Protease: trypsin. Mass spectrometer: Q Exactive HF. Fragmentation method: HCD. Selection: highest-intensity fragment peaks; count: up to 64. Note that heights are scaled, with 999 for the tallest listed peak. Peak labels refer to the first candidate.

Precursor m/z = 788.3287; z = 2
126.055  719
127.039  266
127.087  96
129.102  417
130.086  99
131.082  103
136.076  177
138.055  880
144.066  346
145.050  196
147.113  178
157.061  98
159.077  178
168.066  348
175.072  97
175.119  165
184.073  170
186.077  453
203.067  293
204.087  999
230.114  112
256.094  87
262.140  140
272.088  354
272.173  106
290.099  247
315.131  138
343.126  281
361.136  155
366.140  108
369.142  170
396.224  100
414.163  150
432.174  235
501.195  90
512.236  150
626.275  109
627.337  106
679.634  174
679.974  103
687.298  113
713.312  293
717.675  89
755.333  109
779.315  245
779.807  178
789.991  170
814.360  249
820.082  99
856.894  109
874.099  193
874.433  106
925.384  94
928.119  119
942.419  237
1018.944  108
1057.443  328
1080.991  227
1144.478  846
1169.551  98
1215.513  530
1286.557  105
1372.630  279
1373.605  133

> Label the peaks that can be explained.
y1-H2O: 129.10
y1-NH3: 130.09
internal SA-CO: 131.08
imm. Y: 136.08
y1: 147.11
internal SA: 159.08
a2: 175.07
b2: 203.07
internal QT: 230.11
y2: 262.14
b3-H2O: 272.09
b3: 290.10
b4-H2O: 343.13
b4: 361.14
b5-H2O: 414.16
b5: 432.17
b6-H2O: 501.20
y4: 512.24
y5: 626.28
y13 2+: 687.30
y6: 713.31
precursor-H2O 2+: 779.32
precursor-NH3 2+: 779.81
y7: 814.36
y8-NH3: 925.38
y8: 942.42
y9: 1057.44
y10: 1144.48
y11: 1215.51
y12: 1286.56

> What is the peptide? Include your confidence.
SDSAASDQTSNSYDK, probability 99%

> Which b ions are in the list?
b2, b3, b4 and b5.